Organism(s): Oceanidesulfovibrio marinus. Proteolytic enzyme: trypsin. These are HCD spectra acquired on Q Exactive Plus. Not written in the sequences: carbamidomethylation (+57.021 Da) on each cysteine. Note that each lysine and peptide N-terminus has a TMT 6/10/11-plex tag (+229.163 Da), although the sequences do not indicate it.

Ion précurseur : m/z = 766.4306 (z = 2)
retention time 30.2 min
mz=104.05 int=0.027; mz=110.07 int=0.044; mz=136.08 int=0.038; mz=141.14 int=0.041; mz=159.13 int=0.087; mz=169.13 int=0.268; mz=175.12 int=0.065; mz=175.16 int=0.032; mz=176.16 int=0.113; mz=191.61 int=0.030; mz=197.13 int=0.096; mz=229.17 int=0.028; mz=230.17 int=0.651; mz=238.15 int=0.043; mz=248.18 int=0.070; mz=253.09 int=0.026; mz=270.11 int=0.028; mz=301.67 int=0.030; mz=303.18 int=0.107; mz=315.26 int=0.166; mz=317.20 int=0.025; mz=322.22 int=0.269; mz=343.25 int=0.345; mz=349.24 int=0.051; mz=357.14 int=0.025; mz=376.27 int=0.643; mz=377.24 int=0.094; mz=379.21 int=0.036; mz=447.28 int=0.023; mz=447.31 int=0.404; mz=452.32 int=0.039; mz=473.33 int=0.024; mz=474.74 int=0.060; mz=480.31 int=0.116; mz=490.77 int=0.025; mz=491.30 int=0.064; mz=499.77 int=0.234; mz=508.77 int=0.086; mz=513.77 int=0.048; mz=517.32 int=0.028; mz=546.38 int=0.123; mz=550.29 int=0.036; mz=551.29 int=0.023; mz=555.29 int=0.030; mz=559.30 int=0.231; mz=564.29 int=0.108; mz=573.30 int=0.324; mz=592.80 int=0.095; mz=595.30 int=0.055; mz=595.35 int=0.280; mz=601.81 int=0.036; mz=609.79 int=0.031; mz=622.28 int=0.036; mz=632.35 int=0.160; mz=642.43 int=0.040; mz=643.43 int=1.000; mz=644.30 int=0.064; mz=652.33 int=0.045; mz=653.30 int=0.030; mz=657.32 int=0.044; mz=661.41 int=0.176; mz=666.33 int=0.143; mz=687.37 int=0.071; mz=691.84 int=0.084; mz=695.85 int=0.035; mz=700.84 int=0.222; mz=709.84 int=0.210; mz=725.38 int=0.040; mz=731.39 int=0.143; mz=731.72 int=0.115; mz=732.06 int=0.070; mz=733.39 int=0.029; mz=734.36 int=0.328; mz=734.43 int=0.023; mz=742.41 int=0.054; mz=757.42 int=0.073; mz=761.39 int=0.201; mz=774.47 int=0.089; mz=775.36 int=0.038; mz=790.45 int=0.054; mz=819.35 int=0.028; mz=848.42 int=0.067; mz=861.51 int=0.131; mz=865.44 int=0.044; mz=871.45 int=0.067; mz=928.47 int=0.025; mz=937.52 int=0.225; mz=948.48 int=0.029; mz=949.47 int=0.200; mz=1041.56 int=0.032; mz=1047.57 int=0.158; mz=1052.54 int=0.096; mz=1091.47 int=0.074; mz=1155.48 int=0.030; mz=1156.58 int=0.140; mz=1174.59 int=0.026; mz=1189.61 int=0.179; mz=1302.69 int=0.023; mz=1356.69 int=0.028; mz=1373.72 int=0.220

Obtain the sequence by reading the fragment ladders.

Given a precursor m/z of 766.4306 and a charge of 2+, the neutral mass equals 1530.847 Da.

y series, read from the C-terminus, starting from water plus a proton (19.018):
y1 376.27: +357.25 = K(+229.16)
y2 491.30: +115.03 = D
y4 661.41: +170.11 = a gap that could be A + V, or G + L/I
y5 790.45: +129.04 = E
y6 937.52: +147.07 = F
y7 1052.54: +115.02 = D
y8 1189.61: +137.07 = H
MH+ - last y ion: 342.24 = L/I with the terminal +229.16

b series read N-terminus first; origin at a proton (1.007):
b1 343.25: +342.24 = L/I with the terminal +229.16
b2 480.31: +137.06 = H
b3 595.35: +115.04 = D
b4 742.41: +147.06 = F
b5 871.45: +129.04 = E
b6 928.47: +57.02 = G
b7 1041.56: +113.09 = L/I
b8 1156.58: +115.02 = D
MH+ minus water minus the last b ion: 357.26 = K(+229.16)

IHDFEGIDK matches; calculated mass 1530.845 Da. These steps cannot tell L from I.

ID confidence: near certain
Peak assignments: 110.07: immonium H, 230.17: cleaved tag, 315.26: a(1), 343.25: b(1), 376.27: y(1), 452.32: a(2), 480.31: b(2), 491.30: y(2), 595.30: y(8)²⁺, 595.35: b(3), 661.41: y(4), 742.41: b(4), 757.42: precursor-H2O²⁺, 790.45: y(5), 871.45: b(5), 928.47: b(6), 937.52: y(6), 1041.56: b(7), 1052.54: y(7), 1156.58: b(8), 1189.61: y(8)